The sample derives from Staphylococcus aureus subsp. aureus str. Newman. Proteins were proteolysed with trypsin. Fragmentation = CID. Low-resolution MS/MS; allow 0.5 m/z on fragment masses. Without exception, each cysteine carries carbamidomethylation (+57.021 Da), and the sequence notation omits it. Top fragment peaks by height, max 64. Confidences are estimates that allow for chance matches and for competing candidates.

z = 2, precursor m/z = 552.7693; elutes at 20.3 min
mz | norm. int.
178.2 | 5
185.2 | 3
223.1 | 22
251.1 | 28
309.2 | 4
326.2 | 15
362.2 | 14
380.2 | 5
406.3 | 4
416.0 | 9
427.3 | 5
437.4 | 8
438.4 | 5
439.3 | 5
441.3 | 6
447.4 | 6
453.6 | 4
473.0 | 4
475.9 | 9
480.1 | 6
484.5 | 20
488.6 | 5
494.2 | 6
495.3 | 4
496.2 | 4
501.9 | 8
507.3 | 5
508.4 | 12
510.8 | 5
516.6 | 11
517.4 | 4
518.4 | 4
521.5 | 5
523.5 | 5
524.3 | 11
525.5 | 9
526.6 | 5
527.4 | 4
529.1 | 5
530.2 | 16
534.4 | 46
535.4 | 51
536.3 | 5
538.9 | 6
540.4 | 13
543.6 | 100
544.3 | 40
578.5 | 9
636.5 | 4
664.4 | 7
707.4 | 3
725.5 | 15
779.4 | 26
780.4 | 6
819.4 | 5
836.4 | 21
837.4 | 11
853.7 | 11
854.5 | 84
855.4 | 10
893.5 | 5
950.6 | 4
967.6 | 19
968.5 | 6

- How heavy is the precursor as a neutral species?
  1103.524 Da, the result of (m/z minus 1.00728) times 2.

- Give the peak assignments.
  326.2 y(3) +NGK(+8) | 441.3 y(4) +D | 578.5 y(5) +H | 725.5 y(6) +F | 854.5 y(7) +E | 967.6 y(8) +I | 484.5 y(8)++ | 251.1 b(2) +HI | 380.2 b(3) +E | 664.4 b(5) +FH | 779.4 b(6) +D | 893.5 b(7) +N | 309.2 y(3)-NH3 | 707.4 y(6)-H2O | 836.4 y(7)-H2O | 362.2 b(3)-H2O | 223.1 a(2) | 543.6 parent-H2O++ | 780.4 b(6) 13C | 855.4 y(7) 13C | 968.5 y(8) 13C

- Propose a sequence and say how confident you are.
  HIEFHDNGK(+8) (firm)

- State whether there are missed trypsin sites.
  It has none.

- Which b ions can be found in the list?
  b2, b3, b5, b6 and b7.